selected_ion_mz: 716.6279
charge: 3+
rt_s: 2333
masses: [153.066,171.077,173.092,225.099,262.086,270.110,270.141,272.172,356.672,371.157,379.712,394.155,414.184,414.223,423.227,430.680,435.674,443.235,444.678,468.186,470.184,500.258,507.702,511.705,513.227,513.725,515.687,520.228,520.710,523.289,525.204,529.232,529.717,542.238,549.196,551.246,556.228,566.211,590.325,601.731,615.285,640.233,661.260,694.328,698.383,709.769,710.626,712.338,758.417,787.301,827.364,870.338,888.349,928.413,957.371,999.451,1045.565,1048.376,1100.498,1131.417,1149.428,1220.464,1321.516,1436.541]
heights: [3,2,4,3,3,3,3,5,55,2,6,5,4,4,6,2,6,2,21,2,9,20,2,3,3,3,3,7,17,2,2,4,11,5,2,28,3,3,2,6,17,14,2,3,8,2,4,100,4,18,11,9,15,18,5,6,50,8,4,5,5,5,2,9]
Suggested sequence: HSDQGDFTC(+57.02)TATDPN(+0.98)GGNPR, probability 99%
Molecular formula: C85H126N28O36S | Calculated monoisotopic mass: 2146.8610 Da | Error: +0.4 ppm | Explained intensity: 68% | Bond coverage: 15 of 19 | Source protein: Basement membrane-specific heparan sulfate proteoglycan core protein (WBGene00099475, A0A8R1YA67) | Measured neutral mass: 2146.862 Da | Order taken from the database: H1-S2, D3-Q4, G17-N18, P19-R20
Fragment matches:
mz,ion
272.172,y2
443.235,y4
500.258,y5
615.285,y6
712.338,y7
356.672,y7^2
827.364,y8
414.184,y8^2
928.413,y9
999.451,y10
1100.498,y11
225.099,b2
468.186,b4
525.204,b5
640.233,b6
787.301,b7
394.155,b7^2
888.349,b8
444.678,b8^2
1048.376,b9
1149.428,b10
1220.464,b11
1321.516,b12
661.260,b12^2
1436.541,b13
542.238,y11-NH3^2
870.338,b8-H2O
435.674,b8-H2O^2
515.687,b9-H2O^2
1131.417,b10-H2O
566.211,b10-H2O^2
601.731,b11-H2O^2
709.769,b13-H2O^2
710.626,parent-H2O^3
173.092,internal TA
262.086,internal TC(+57.02)
270.110,internal PN(+0.98)G

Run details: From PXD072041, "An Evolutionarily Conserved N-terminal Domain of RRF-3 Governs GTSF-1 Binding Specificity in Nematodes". The study's record names Caenorhabditis briggsae and Pristionchus pacificus. Recorded for this sample: material: whole animals (gravid adults); genotype: wild type; treatment: IgG control (rabbit IgG); time: adult; extract: immunoprecipitation. Proteins were digested with trypsin. These are HCD spectra acquired on Q Exactive Plus.